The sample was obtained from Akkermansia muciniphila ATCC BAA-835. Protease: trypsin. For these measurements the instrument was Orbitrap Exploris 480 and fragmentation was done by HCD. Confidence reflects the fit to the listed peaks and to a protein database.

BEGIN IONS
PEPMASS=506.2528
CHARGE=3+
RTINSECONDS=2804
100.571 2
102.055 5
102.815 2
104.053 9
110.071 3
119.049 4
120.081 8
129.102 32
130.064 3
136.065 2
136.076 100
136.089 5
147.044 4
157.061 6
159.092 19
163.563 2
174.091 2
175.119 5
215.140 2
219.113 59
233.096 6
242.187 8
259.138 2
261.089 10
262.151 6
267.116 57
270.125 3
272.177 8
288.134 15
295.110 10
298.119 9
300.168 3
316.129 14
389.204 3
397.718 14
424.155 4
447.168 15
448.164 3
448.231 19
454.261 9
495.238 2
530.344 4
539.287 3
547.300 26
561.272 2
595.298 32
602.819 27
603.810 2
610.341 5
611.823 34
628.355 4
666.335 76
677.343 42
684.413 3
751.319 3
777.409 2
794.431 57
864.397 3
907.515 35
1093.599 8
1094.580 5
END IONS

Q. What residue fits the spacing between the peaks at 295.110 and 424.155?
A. Gap: 129.045 | Match: glutamate (E) | Residue mass: 129.043

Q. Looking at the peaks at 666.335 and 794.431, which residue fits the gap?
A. Taking the difference yields 128.096, in agreement with lysine (K), residue mass 128.095.

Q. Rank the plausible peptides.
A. YMEWLKAFWSR, confident, 99%

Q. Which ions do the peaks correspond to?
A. y1 = 175.119 | y2 = 262.151 | y3 = 448.231 | y4 = 595.298 | y5 = 666.335 | y6 = 794.431 | y6++ = 397.718 | y7 = 907.515 | y7++ = 454.261 | y8 = 1093.599 | y8++ = 547.300 | y9++ = 611.823 | y10++ = 677.343 | b2 = 295.110 | b3 = 424.155 | y6-NH3 = 777.409 | y6-NH3++ = 389.204 | y9-H2O++ = 602.819 | a2 = 267.116 | AF internal = 219.113 | ME-CO internal = 233.096 | LK internal = 242.187 | ME internal = 261.089 | EW-CO internal = 288.134 | EW-H2O internal = 298.119 | EW internal = 316.129 | MEW internal = 447.168 | imm(E) = 102.055 | imm(M) = 104.053 | imm(F) = 120.081 | imm(Y) = 136.076 | imm(W) = 159.092

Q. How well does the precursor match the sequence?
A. Calculation gives m/z 506.2517, hence an error of +2.2 ppm.

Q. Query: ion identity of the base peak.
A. The peak at m/z 136.076 is assigned to imm(Y), which represents the immonium ion of tyrosine.

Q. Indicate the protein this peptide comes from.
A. Beta-galactosidase (Amuc_0771, B2UQ71), residues 215 to 225.

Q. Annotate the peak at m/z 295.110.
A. At m/z 295.110: b2, corresponding to the first 2 residues (YM), charge 1+.